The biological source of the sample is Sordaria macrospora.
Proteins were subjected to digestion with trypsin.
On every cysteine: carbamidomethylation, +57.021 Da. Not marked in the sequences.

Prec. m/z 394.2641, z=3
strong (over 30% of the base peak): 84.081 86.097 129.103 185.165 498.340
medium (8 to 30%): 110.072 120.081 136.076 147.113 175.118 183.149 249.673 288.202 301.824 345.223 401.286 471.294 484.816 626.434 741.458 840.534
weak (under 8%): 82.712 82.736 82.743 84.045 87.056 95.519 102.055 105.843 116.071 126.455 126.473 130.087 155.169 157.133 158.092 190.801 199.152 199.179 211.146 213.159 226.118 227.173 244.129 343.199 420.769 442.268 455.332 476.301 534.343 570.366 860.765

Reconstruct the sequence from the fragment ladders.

Charge 3+ and m/z 394.2641 put the neutral mass of the precursor at 1179.770 Da.

y ladder from the C-terminus, baseline water + proton = 19.018:
y1 175.118: +156.100 = R
y2 288.202: +113.084 = L/I
y3 401.286: +113.084 = L/I
y4 498.340: +97.054 = P
y5 626.434: +128.094 = K
y6 741.458: +115.024 = D
y7 840.534: +99.076 = V
Final y -> MH+: 340.24 = an unresolved gap

From these steps alone: <340.24>VDKPLLR. L is written for L/I.

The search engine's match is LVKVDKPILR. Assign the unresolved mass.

LVK weighs 340.247, for the gap of 340.24.
Total: 1179.770 Da calculated, 1179.770 Da from the precursor.

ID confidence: 99%
Labelled peaks: 84.081 K-NH3 immonium, 86.097 L/I immonium, 158.092 y1-NH3, 175.118 y1, 183.149 int(PI-CO), 185.165 a2, 199.179 int(IL-CO), 211.146 int(PI), 213.159 b2, 227.173 int(IL), 244.129 int(DK), 249.673 y4++, 288.202 y2, 343.199 int(KVD), 401.286 y3, 420.769 y7++, 442.268 int(VKVD), 471.294 int(KVDK), 476.301 y8-NH3++, 484.816 y8++, 498.340 y4, 534.343 y9++, 626.434 y5, 741.458 y6, 840.534 y7